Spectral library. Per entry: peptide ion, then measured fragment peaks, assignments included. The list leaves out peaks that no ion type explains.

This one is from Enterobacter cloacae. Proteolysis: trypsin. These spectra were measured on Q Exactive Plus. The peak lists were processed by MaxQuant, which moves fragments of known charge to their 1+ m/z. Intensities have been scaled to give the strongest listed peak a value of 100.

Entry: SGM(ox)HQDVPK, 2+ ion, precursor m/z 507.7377
72.08 -> 29 <imm(V)>
84.05 -> 32 <imm(Q-NH3)>
84.08 -> 34 <imm(K-NH3)>
101.07 -> 9 <imm(Q)>
110.07 -> 60 <imm(H)>
129.10 -> 100 <y(1)-H2O>
130.09 -> 19 <y(1)-NH3>
145.06 -> 9 <b(2)>
147.11 -> 56 <y(1)>
226.16 -> 28 <y(2)-H2O>
244.17 -> 85 <y(2)>
343.23 -> 12 <y(3)>
455.22 -> 17 <y(8)-H2O^2>
475.74 -> 33 <precursor-CH4SO^2>
608.25 -> 10 <b(6)-CH4SO>
672.24 -> 28 <b(6)>
707.31 -> 13 <b(7)-CH4SO>
723.38 -> 12 <y(6)>
771.31 -> 10 <b(7)>
Reliability: 0.99

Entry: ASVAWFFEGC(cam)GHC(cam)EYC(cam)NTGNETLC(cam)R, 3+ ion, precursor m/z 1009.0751
230.13 -> 4 <int(AW-CO)>
240.13 -> 41 <b(3)-H2O>
258.12 -> 10 <int(AW)>
258.15 -> 24 <b(3)>
311.17 -> 4 <b(4)-H2O>
329.18 -> 23 <b(4)>
335.15 -> 8 <y(2)>
405.19 -> 7 <int(AWF)>
448.24 -> 5 <y(3)>
487.27 -> 8 <a(5)>
497.26 -> 6 <b(5)-H2O>
515.26 -> 7 <b(5)>
549.28 -> 14 <y(4)>
678.32 -> 4 <y(5)>
849.39 -> 34 <y(7)>
907.36 -> 5 <y(14)^2>
950.44 -> 22 <y(8)>
1015.89 -> 4 <y(16)^2>
1016.38 -> 6 <y(16)^2 iso1>
1064.48 -> 29 <y(9)>
1224.51 -> 25 <y(10)>
1349.03 -> 12 <y(21)^2>
1376.03 -> 4 <y(22)-NH3^2>
1387.58 -> 25 <y(11)>
1516.61 -> 16 <y(12)>
1676.64 -> 26 <y(13)>
1870.73 -> 15 <y(15)>
2070.78 -> 13 <y(17)-NH3>
2087.78 -> 55 <y(17)>
2199.81 -> 15 <y(18)-NH3>
2216.82 -> 26 <y(18)>
2363.89 -> 85 <y(19)>
2493.93 -> 22 <y(20)-NH3>
2510.96 -> 100 <y(20)>
2680.05 -> 15 <y(21)-NH3>
2768.07 -> 35 <y(22)>
Reliability: 0.99

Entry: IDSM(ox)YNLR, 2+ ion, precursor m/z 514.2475
86.10 -> 100 <imm(L/I)>
87.06 -> 2 <imm(N)>
88.04 -> 3 <imm(D)>
112.09 -> 2 <imm(R-NH3)>
136.08 -> 8 <imm(Y)>
158.09 -> 2 <y(1)-NH3>
175.12 -> 12 <y(1)>
201.12 -> 12 <a(2)>
203.07 -> 2 <int(DS)>
229.12 -> 11 <b(2)>
235.08 -> 2 <int(SM(ox))>
288.20 -> 4 <y(2)>
298.14 -> 1 <b(3)-H2O>
391.19 -> 2 <y(6)-H2O^2>
402.25 -> 4 <y(3)>
565.31 -> 18 <y(4)>
712.35 -> 3 <y(5)>
735.38 -> 27 <y(6)-CH4SO>
799.38 -> 16 <y(6)>
850.41 -> 27 <y(7)-CH4SO>
896.39 -> 3 <y(7)-H2O>
914.40 -> 22 <y(7)>
Reliability: 0.99

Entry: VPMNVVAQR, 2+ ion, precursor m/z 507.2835
72.08 -> 23 <imm(V)>
84.05 -> 4 <imm(Q-NH3)>
101.07 -> 4 <imm(Q)>
104.05 -> 8 <imm(M)>
112.09 -> 2 <imm(R-NH3)>
158.09 -> 2 <y(1)-NH3>
169.13 -> 14 <a(2)>
175.12 -> 14 <y(1)>
197.13 -> 15 <b(2)>
201.11 -> 26 <int(PM-CO)>
229.10 -> 17 <int(PM)>
246.09 -> 3 <int(MN)>
303.18 -> 2 <y(2)>
310.16 -> 2 <b(3)-H2O>
343.14 -> 16 <int(PMN)>
374.22 -> 15 <y(3)>
414.22 -> 6 <a(4)>
425.18 -> 2 <b(4)-NH3>
442.21 -> 13 <b(4)>
473.28 -> 34 <y(4)>
513.28 -> 3 <a(5)>
541.28 -> 3 <b(5)>
572.35 -> 21 <y(5)>
669.37 -> 3 <y(6)-NH3>
686.40 -> 72 <y(6)>
800.41 -> 3 <y(7)-NH3>
817.44 -> 60 <y(7)>
897.46 -> 10 <y(8)-NH3>
914.49 -> 100 <y(8)>
Reliability: 0.99